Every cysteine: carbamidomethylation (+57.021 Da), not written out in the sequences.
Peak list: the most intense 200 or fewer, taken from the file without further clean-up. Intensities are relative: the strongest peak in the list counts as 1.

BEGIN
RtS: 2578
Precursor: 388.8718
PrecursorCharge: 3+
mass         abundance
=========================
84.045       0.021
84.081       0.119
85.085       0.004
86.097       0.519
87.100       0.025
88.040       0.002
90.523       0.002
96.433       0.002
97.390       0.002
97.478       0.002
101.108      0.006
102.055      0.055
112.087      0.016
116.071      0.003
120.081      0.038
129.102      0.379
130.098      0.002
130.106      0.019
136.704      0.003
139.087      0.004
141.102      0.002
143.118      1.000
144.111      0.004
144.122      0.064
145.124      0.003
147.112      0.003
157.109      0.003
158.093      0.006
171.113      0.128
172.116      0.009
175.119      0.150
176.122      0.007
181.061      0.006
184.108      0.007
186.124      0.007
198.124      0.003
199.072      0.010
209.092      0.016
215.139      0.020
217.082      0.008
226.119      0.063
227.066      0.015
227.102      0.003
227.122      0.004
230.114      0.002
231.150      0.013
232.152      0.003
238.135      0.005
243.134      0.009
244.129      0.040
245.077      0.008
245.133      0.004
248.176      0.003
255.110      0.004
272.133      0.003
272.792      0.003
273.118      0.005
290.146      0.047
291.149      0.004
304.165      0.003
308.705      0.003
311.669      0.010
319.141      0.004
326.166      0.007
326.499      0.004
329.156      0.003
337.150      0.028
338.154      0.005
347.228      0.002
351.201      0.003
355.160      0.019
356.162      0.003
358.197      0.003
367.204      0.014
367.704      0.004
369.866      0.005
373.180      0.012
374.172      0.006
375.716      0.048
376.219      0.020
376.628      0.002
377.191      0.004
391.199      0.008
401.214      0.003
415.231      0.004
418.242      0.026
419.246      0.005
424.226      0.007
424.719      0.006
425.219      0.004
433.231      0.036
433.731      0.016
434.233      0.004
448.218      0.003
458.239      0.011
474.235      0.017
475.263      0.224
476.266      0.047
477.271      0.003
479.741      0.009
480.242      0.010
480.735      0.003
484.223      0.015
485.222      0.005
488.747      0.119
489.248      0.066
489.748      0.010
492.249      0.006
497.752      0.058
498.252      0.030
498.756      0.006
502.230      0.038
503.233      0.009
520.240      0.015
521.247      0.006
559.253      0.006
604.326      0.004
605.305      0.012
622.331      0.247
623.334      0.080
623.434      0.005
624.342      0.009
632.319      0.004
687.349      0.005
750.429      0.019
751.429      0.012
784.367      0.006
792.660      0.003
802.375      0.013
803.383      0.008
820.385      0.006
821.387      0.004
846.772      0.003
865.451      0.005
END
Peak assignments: {"175.119": "y1", "290.146": "y2", "418.242": "y3", "475.263": "y4", "238.135": "y4^2", "622.331": "y5", "311.669": "y5^2", "750.429": "y6", "375.716": "y6^2", "865.451": "y7", "433.231": "y7^2", "497.752": "y8^2", "369.866": "y9^3", "171.113": "b2", "157.109": "y1-H2O", "158.093": "y1-NH3", "272.133": "y2-H2O", "273.118": "y2-NH3", "401.214": "y3-NH3", "458.239": "y4-NH3", "604.326": "y5-H2O", "605.305": "y5-NH3", "367.204": "y6-NH3^2", "424.226": "y7-H2O^2", "424.719": "y7-NH3^2", "488.747": "y8-H2O^2", "143.118": "a2", "186.124": "internal GK", "215.139": "internal LE-CO", "217.082": "internal ED-CO", "227.066": "internal ED-H2O", "243.134": "internal LE", "244.129": "internal DK", "245.077": "internal ED", "391.199": "internal DKF", "448.218": "internal DKFG", "520.240": "internal EDKF", "84.045": "immonium E-H2O", "84.081": "immonium K-NH3", "86.097": "immonium L/I", "88.040": "immonium D", "101.108": "immonium K", "102.055": "immonium E", "112.087": "immonium R-NH3", "120.081": "immonium F", "85.085": "immonium K-NH3 M+1", "87.100": "immonium L/I M+1", "144.122": "a2 M+1", "145.124": "a2 M+2", "172.116": "b2 M+1", "176.122": "y1 M+1", "245.133": "internal DK M+1", "291.149": "y2 M+1", "367.704": "y6-NH3^2 M+1", "376.219": "y6^2 M+1", "419.246": "y3 M+1", "425.219": "y7-NH3^2 M+1", "433.731": "y7^2 M+1", "434.233": "y7^2 M+2", "476.266": "y4 M+1", "477.271": "y4 M+2", "489.248": "y8-H2O^2 M+1", "489.748": "y8-H2O^2 M+2", "498.252": "y8^2 M+1", "498.756": "y8^2 M+2", "521.247": "internal EDKF M+1", "623.334": "y5 M+1", "624.342": "y5 M+2", "751.429": "y6 M+1"}
Proposed sequence: GLEDKFGKDR
Confidence: 99%
Mods: none | Molecular formula: C50H81N15O17 | Error: +0.1 ppm | Matched intensity: 81% | Backbone bonds with an ion: 9 of 9 | Protein match: Pyruvate dehydrogenase E1 component subunit beta (LtaPh_2518000, A0A640KP99) | Measured neutral mass: 1163.594 Da | Order not shown by the fragments: none

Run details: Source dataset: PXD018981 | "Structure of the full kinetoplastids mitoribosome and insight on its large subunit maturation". Species listed for the study: Leishmania tarentolae and Trypanosoma cruzi cruzi. Proteins were subjected to digestion with trypsin. What were the spectra measured on? Q Exactive.